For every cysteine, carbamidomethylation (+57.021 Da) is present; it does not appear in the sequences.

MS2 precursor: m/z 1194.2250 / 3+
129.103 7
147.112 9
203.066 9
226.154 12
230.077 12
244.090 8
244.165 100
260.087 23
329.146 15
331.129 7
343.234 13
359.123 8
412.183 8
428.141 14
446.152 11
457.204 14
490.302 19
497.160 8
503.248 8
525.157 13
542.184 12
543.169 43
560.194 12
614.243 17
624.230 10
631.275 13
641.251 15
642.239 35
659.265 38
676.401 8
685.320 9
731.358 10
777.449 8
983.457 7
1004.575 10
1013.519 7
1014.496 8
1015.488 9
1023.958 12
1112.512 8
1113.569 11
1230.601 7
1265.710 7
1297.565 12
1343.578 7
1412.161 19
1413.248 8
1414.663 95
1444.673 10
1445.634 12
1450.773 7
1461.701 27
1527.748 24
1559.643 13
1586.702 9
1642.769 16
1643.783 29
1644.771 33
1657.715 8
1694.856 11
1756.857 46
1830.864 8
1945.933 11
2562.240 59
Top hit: SDGADNVVTCPLYELDHDENAFNNLTSVFVPK [99%]
Modifications: only the fixed ones
Chemical formula: C156H234N40O55S
Theoretical neutral mass: 3579.6464 Da
Mass error: +1.9 ppm
Explained intensity: 54%
Backbone bonds with an ion: 17 of 31
Measured neutral mass: 3579.653 Da
Stretches of unproven order: S1-D2, T9-C10, P11-H17, D18-E19, N20-N23, N24-L25, S27-V28
Peaks accounted for: 147.112 [y1], 244.165 [y2], 343.234 [y3], 490.302 [y4], 676.401 [y6], 777.449 [y7], 1004.575 [y9], 1450.773 [y13], 1694.856 [y15], 2562.240 [y22], 1412.161 [y24^2+], 1461.701 [y25^2+], 203.066 [b2], 260.087 [b3], 331.129 [b4], 446.152 [b5], 560.194 [b6], 659.265 [b7], 129.103 [y1-H2O], 226.154 [y2-H2O], 428.141 [b5-H2O], 542.184 [b6-H2O], 543.169 [b6-NH3], 641.251 [b7-H2O], 642.239 [b7-NH3], 230.077 [int(DN)], 244.090 [int(EN)], 329.146 [int(DNV)], 359.123 [int(DEN)], 497.160 [int(DHDE)], 503.248 [int(PLYE)], 731.358 [int(PLYELD)]

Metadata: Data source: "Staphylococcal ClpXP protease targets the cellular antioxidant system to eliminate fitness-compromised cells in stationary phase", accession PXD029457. Taxonomy: Staphylococcus aureus. Proteins were subjected to digestion with trypsin. The mass spectrometer used for acquisition was Orbitrap Fusion Lumos.